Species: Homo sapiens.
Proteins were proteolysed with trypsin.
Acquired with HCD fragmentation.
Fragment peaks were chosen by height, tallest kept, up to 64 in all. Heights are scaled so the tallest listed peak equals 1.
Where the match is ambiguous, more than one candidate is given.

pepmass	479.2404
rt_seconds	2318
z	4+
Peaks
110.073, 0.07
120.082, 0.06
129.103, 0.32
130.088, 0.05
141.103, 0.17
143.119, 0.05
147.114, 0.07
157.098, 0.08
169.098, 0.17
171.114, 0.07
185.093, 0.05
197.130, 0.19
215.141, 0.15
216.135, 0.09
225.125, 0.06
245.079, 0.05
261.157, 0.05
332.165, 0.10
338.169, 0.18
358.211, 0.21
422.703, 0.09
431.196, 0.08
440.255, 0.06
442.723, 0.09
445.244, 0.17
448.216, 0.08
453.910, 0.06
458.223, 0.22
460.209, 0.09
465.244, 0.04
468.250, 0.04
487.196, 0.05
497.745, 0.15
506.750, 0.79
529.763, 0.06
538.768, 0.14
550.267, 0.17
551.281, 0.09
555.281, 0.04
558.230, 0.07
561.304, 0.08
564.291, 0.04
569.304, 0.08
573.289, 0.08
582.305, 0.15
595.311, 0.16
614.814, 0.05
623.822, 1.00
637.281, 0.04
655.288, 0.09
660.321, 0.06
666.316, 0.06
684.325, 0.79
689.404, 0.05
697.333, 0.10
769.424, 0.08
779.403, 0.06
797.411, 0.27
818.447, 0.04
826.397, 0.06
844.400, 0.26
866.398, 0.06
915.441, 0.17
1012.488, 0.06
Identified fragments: y1 +K (147.114); y2 +N (261.157); y3 +P (358.211); y4 +S (445.244); y5 +H (582.305); y6 +D (697.333); y7 +F (844.400); y7++ (422.703); y8 +A (915.441); y8++ (458.223); y9 +P (1012.488); y9++ (506.750); y9+++ (338.169); y10++ +S (550.267); y1-H2O (129.103); y1-NH3 (130.088); y5-H2O (564.291); y7-H2O (826.397); y9-H2O++ (497.745); b2-H2O (225.125); b4-H2O (440.255); b6-H2O (684.325); b7-H2O (797.411); b8-H2O++ (442.723); a2 (215.141); int(PA-CO) (141.103); int(SP-CO) (157.098); int(PA) (169.098); int(SP) (185.093); int(SK) (216.135); int(ED) (245.079); int(PAFD) (431.196); int(SKED) (460.209); int(FDHS) (487.196); int(PAFDHS) (655.288); imm. H (110.073); imm. F (120.082)
Putative peptide: ELSKEDLSPAFDHSPNK (firm)
Monoisotopic mass: 1912.9167 Da; Precursor error: +8.3 ppm; Intensity explained: 66%; Bond coverage: 10 of 16; Protein match: Tyrosine-protein phosphatase non-receptor type 2 (PTPN2, P17706); Precursor neutral mass: 1912.932 Da